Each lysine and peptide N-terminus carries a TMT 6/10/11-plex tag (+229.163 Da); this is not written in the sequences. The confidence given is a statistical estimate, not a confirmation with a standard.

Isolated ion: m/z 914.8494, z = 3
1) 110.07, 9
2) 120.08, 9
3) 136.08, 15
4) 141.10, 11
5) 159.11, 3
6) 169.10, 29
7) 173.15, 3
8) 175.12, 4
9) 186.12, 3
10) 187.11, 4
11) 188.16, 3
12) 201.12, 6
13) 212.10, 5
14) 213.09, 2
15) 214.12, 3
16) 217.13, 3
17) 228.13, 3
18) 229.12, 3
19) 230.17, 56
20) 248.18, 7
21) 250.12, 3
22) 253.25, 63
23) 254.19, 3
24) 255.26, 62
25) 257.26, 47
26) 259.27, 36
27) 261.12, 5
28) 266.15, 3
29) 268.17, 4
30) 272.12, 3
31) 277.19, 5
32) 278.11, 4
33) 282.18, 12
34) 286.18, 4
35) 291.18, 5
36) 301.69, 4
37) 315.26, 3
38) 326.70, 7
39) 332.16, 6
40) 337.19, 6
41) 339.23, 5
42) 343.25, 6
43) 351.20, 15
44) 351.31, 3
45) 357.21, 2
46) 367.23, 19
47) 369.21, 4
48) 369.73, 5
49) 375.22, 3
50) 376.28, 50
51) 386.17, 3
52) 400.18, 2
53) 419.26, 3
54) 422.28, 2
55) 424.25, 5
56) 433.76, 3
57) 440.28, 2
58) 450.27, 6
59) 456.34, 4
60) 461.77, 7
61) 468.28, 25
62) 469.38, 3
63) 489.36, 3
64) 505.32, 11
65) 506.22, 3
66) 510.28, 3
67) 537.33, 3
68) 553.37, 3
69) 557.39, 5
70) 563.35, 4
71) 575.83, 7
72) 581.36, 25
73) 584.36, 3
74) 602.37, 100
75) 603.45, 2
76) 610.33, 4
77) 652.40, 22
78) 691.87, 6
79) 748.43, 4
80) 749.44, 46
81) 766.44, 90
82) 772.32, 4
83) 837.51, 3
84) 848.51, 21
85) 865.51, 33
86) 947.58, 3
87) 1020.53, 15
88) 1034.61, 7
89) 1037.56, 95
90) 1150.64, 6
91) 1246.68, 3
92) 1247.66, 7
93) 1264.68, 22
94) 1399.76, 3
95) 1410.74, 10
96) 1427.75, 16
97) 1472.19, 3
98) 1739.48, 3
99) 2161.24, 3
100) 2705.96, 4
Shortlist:
#1 HTLANVGDLNYPAISVVFPEK | very strong
Formula: C121[13C]8H202N28[15N]2O35
Monoisotopic mass: 2741.5158 Da
Error: +3.9 ppm
Bond coverage: 18 of 20
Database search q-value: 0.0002
From protein: Subtilisin-like protease SBT1.3 (KIW84_065493, A0A9D5AAG4)
Stretches of unproven order: P12-I14
Interpreted peaks: {"110.07": "Imm-H", "120.08": "Imm-F", "136.08": "Imm-Y", "141.10": "internal PA-CO", "159.11": "internal SV-CO", "169.10": "internal PA", "186.12": "internal NV-CO", "187.11": "internal SV", "201.12": "internal IS", "214.12": "internal NV", "228.13": "internal LN", "229.12": "internal DL", "230.17": "cleaved tag", "250.12": "internal NY-CO", "261.12": "internal YP", "272.12": "internal VGD", "278.11": "internal NY", "282.18": "b3-H2O^2", "286.18": "internal TLA", "291.18": "b3^2", "301.69": "y3^2", "326.70": "b4^2", "332.16": "internal YPA", "339.23": "a1", "367.23": "b1", "369.21": "internal PAIS", "375.22": "y4^2", "376.28": "y1", "386.17": "internal NVGD", "400.18": "internal GDLN", "424.25": "b6-H2O^2", "440.28": "a2", "450.27": "b2-H2O", "461.77": "b7^2", "468.28": "b2", "505.32": "y2", "506.22": "internal DLNY", "510.28": "b8-H2O^2", "553.37": "a3", "563.35": "b3-H2O", "575.83": "b9^2", "581.36": "b3", "584.36": "y3-H2O", "602.37": "y3", "652.40": "b4", "748.43": "b5-H2O", "749.44": "y4", "766.44": "b5", "837.51": "a6", "848.51": "y5", "865.51": "b6", "947.58": "y6", "1020.53": "b8-NH3", "1034.61": "y7", "1037.56": "b8", "1150.64": "b9", "1246.68": "b10-H2O", "1247.66": "b10-NH3", "1264.68": "b10", "1399.76": "a11", "1427.75": "b11"}

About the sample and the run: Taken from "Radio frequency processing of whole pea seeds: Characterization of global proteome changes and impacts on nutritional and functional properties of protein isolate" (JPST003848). Species sampled: Lathyrus oleraceus subsp. oleraceus. The sample: material: seed protein isolate. The protease here was trypsin. Acquisition instrument: Q Exactive.